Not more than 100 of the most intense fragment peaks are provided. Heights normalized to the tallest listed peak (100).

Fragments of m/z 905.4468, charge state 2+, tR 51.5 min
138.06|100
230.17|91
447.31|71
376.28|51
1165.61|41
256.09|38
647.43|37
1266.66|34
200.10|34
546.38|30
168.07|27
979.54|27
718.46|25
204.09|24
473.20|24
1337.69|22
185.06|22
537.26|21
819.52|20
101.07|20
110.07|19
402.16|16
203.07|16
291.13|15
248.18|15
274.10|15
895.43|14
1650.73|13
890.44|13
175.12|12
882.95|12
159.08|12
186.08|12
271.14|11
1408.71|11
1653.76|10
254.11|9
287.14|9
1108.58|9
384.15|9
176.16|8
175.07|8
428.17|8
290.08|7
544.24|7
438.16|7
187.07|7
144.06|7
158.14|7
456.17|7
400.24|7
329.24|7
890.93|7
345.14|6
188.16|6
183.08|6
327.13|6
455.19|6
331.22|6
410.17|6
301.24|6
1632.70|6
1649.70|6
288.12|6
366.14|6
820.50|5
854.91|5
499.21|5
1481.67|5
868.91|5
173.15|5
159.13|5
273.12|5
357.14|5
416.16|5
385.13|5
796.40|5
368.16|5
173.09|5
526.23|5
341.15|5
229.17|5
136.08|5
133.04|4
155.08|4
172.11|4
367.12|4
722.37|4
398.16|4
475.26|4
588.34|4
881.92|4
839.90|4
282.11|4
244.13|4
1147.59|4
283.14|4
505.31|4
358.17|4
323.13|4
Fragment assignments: 101.07 is imm. Q, 133.04 is imm. C(cam), 155.08 is internal-AT-H2O, 159.08 is internal-SA, 172.11 is internal-AQ-CO, 173.09 is internal-AT, 175.07 is a2, 185.06 is b2-H2O, 187.07 is internal-GE, 200.10 is internal-AQ, 203.07 is b2, 230.17 is cleaved tag, 244.13 is internal-AAT, 256.09 is b3-H2O, 271.14 is internal-AQA, 274.10 is b3, 287.14 is internal-SAQ, 288.12 is internal-TGE, 358.17 is internal-SAQA, 376.28 is y1, 384.15 is b4-H2O, 385.13 is b4-NH3, 402.16 is b4, 447.31 is y2, 455.19 is b5-H2O, 456.17 is b5-NH3, 473.20 is b5, 526.23 is b6-H2O, 544.24 is b6, 546.38 is y3, 647.43 is y4, 718.46 is y5, 819.52 is y6, 979.54 is y7, 1108.58 is y8, 1147.59 is y9-H2O, 1165.61 is y9, 1266.66 is y10, 1337.69 is y11
Proposed sequence: DSAQAATGEC(cam)TATVAK(tmt) (99%)
Modified residues: carbamidomethylation on C10 and a TMT 6/10/11-plex tag on K16 | Elemental formula: C70[13C]4H125N20[15N]O29S | Calculated monoisotopic mass: 1808.8777 Da | Intensity explained: 57% | Bond coverage: 14 of 15 | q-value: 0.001 | Source protein: Kininogen-1 (KNG1, P01044) | Residues: 97-112 | Neutral mass: 1808.879 Da | Residues the ladder does not order: D1-S2

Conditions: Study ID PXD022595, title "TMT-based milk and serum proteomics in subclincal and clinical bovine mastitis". The specimen is from Bos taurus. Sample details: material: serum. Enzyme used for proteolysis: trypsin. Spectra from Q Exactive.